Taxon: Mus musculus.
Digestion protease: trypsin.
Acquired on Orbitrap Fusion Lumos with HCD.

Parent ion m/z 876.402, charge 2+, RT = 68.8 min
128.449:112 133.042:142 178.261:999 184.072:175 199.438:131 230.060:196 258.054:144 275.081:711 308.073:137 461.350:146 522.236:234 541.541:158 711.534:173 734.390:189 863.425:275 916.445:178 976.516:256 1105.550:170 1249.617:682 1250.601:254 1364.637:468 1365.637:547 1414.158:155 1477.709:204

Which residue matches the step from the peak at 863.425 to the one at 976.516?
They sit 113.091 apart, and that matches leucine or isoleucine (L/I) (residue mass 113.084).

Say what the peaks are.
522.24 = y4, 734.39 = y6, 863.43 = y7, 976.52 = y8, 1105.55 = y9, 1249.62 = y11, 1364.64 = y12, 1477.71 = y13, 275.08 = b2, 258.05 = b2-NH3, 133.04 = a1, 1365.64 = y12 13C

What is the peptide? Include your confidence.
C[Carbamidomethyl]NLDGSELEVIDTMR (very high)

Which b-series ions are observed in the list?
b2.

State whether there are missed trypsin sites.
No missed sites.

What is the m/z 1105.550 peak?
The peak at m/z 1105.550 is assigned to y9, which represents the last 9 residues (ELEVIDTMR), charge 1+.

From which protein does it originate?
Prolow-density lipoprotein receptor-related protein 1 (Lrp1, Q91ZX7), residues 1770 to 1784.